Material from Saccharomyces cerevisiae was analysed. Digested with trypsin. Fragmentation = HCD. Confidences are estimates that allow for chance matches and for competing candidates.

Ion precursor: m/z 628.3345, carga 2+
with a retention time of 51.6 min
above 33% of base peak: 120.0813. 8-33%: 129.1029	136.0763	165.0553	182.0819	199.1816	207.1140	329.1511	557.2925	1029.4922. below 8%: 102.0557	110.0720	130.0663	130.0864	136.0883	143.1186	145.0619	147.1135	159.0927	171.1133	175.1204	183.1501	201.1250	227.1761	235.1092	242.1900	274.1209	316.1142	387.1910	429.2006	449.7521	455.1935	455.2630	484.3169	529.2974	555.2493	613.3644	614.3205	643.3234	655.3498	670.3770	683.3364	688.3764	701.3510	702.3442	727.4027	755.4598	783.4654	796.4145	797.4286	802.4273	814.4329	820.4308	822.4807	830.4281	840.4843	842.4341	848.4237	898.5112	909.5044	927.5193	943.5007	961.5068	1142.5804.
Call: ILKEEGIGSFY 99%
Mods: none
Precursor mass error: +3.9 ppm
Protein: Mitochondrial phosphate carrier protein (MIR1, P23641)
Position in protein: 160-170
Neutral mass: 1254.654 Da
Labelled peaks:
| m/z | ion |
|---|---|
| 102.06 | imm(E) |
| 120.08 | imm(F) |
| 136.08 | imm(Y) |
| 143.12 | internal-GI-CO |
| 145.06 | internal-GS |
| 171.11 | internal-GI |
| 182.08 | y1 |
| 199.18 | a2 |
| 207.11 | internal-SF-CO |
| 227.18 | b2 |
| 235.11 | internal-SF |
| 316.11 | internal-EEG |
| 329.15 | y2 |
| 387.19 | internal-KEE |
| 429.20 | internal-EEGI |
| 455.19 | y4-H2O |
| 484.32 | b4 |
| 613.36 | b5 |
| 670.38 | b6 |
| 783.47 | b7 |
| 822.48 | b8-H2O |
| 840.48 | b8 |
| 909.50 | b9-H2O |
| 927.52 | b9 |
| 1029.49 | y9 |
| 1142.58 | y10 |